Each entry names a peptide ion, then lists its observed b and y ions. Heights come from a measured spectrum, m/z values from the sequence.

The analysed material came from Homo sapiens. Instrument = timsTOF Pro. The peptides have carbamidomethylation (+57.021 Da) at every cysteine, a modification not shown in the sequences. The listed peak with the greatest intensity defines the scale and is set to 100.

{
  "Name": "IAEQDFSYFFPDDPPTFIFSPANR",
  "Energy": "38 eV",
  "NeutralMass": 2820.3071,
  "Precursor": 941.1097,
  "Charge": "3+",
  "masses": [457.252, 544.284, 557.257, 623.833, 691.352, 704.325, 787.386, 791.357, 804.436, 860.920, 951.505, 954.420, 1052.552, 1101.489, 1149.605, 1246.658, 1248.557, 1575.664],
  "heights": [42, 100, 34, 51, 36, 54, 66, 56, 39, 8, 15, 13, 34, 42, 24, 54, 20, 12],
  "label": ["y(4)", "y(5)", "b(5)", "y(11)++", "y(6)", "b(6)", "y(14)++", "b(7)", "y(7)", "y(15)++", "y(8)", "b(8)", "y(9)", "b(9)", "y(10)", "y(11)", "b(10)", "b(13)"]
}

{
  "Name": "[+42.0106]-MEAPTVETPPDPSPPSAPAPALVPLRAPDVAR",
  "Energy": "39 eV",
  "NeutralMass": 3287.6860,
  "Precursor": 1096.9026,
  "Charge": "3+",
  "masses": [303.101, 374.138, 497.793, 572.238, 771.959, 800.349, 807.478, 901.397, 948.047, 1040.089, 1095.503, 1194.655, 1245.179, 1309.700],
  "heights": [74, 72, 100, 47, 60, 23, 43, 60, 58, 80, 25, 52, 43, 29],
  "label": ["b(2)", "b(3)", "y(9)++", "b(5)", "y(15)++", "b(7)", "y(16)++", "b(8)", "y(19)++", "y(21)++", "b(10)", "y(24)++", "y(25)++", "y(26)++"]
}

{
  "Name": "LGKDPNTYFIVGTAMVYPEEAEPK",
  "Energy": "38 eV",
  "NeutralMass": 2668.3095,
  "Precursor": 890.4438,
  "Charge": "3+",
  "masses": [244.166, 373.208, 400.195, 414.235, 444.245, 445.224, 481.727, 511.287, 518.759, 531.261, 575.301, 596.781, 624.835, 625.330, 653.346, 682.824, 702.330, 703.869, 726.378, 739.388, 760.869, 799.383, 804.908, 854.442, 889.441, 890.945, 935.974, 962.447, 1036.510, 1061.515, 1149.594, 1192.555, 1248.662, 1263.593, 1305.684, 1364.640, 1406.731, 1421.662, 1608.809],
  "heights": [50, 58, 64, 31, 5, 56, 48, 25, 59, 46, 49, 44, 40, 30, 33, 43, 56, 44, 16, 25, 44, 100, 33, 33, 23, 39, 29, 70, 19, 21, 27, 35, 25, 34, 19, 33, 24, 36, 20],
  "label": ["y(2)", "y(3)", "y(7)++", "b(4)", "y(4)", "b(8)++", "y(8)++", "b(5)", "b(9)++", "y(9)++", "b(10)++", "y(10)++", "b(11)++", "b(6)", "b(12)++", "y(12)++", "y(6)", "b(13)++", "b(7)", "b(14)++", "y(14)++", "y(7)", "b(15)++", "b(16)++", "b(8)", "y(16)++", "b(17)++", "y(8)", "b(9)", "y(9)", "b(10)", "y(10)", "b(11)", "y(11)", "b(12)", "y(12)", "b(13)", "y(13)", "b(15)"]
}

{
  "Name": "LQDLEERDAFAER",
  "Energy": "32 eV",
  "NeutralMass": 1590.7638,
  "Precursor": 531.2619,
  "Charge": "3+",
  "masses": [375.199, 470.261, 497.241, 561.762, 593.304, 618.304, 675.818, 739.847, 864.432],
  "heights": [42, 36, 60, 65, 40, 78, 100, 58, 31],
  "label": ["y(3)", "b(4)", "y(8)++", "y(9)++", "y(5)", "y(10)++", "y(11)++", "y(12)++", "y(7)"]
}

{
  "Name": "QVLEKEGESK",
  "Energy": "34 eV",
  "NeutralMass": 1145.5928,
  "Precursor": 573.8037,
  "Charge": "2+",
  "masses": [341.218, 549.251, 677.346, 806.389, 913.463, 919.473],
  "heights": [100, 48, 71, 51, 78, 57],
  "label": ["b(3)", "y(5)", "y(6)", "y(7)", "b(8)", "y(8)"]
}